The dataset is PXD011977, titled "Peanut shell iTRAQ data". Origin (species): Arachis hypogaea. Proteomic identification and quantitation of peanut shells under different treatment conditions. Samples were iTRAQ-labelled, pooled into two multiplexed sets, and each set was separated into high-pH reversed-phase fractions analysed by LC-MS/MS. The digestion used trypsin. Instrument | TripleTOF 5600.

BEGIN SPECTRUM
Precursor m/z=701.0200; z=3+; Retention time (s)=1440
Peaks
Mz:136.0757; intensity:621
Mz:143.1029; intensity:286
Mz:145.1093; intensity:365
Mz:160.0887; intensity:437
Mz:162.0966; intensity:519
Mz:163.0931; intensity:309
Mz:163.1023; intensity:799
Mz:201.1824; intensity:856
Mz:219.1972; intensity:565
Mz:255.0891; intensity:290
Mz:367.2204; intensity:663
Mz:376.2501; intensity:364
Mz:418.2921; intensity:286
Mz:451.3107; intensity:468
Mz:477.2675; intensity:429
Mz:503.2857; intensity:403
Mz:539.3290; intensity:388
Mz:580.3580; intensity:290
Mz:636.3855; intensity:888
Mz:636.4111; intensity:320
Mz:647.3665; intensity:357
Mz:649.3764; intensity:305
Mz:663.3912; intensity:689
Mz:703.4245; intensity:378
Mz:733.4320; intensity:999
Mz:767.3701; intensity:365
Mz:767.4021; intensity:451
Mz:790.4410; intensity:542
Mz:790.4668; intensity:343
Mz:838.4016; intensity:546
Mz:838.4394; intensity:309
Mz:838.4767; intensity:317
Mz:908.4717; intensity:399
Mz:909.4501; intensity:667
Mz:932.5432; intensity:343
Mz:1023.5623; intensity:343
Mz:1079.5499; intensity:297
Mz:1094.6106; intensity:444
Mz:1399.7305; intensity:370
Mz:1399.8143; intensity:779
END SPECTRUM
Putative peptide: (itraq8)-FAEDAALSSN(deam)GPPPPAVR - 85%
Elemental formula: C86[13C]7H145N24[15N]O30
Error: -19.6 ppm
Matched intensity: 27%
Bonds covered: 8 of 17
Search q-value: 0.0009
Stretches of unproven order: F1-D4, S8-N10, P14-R18
Ion assignments:
ion	m/z
y5	539.3290
y6	636.3855
y7	733.4320
y7++	367.2204
y8	790.4668
y11	1079.5499
b4	767.4021
b5	838.4394
b6	909.4501